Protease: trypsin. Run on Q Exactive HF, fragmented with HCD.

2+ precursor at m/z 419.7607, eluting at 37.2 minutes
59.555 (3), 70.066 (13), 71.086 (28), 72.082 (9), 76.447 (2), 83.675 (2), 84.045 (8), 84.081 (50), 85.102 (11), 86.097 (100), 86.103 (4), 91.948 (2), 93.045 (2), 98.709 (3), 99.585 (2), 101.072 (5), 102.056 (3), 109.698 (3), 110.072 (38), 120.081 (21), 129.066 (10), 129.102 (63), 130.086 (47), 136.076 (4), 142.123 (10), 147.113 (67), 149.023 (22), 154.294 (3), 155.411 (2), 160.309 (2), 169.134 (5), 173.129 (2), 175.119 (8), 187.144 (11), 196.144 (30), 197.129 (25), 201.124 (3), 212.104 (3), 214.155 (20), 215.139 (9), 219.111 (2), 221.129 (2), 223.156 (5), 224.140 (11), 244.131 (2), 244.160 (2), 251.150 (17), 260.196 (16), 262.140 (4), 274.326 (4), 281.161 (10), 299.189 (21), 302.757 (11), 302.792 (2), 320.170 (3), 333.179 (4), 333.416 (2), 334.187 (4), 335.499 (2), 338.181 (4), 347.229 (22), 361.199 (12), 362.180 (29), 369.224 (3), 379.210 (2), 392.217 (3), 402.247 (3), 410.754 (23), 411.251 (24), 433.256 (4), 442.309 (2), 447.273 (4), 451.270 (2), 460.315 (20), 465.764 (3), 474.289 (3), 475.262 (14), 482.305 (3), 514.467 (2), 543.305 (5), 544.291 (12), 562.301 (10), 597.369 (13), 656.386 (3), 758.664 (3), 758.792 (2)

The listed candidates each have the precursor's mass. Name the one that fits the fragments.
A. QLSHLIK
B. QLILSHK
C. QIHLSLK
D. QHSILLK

QIHLSLK, candidate C. Ion types: b and y; matched: 4 for A, 3 for B, 7 for C and 2 for D.

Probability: 0.99
Peak assignments:
86.10 immonium L/I
147.11 y_1
129.10 y_1-H2O
84.08 immonium K-NH3
130.09 y_1-NH3
110.07 immonium H
362.18 b_3-NH3
411.25 p-NH3^2
410.75 p-H2O^2
347.23 y_3
299.19 y_5^2
460.32 y_4
214.16 a_2
251.15 int IH
260.20 y_2
475.26 b_4-NH3
597.37 y_5
361.20 b_3-H2O
224.14 b_2-H2O
562.30 b_5-NH3
281.16 b_5-H2O^2
84.05 immonium Q-NH3
101.07 a_1
223.16 int IH-CO
338.18 int HLS
474.29 b_4-H2O
320.17 int HLS-H2O
201.12 int LS
379.21 b_3
173.13 int LS-CO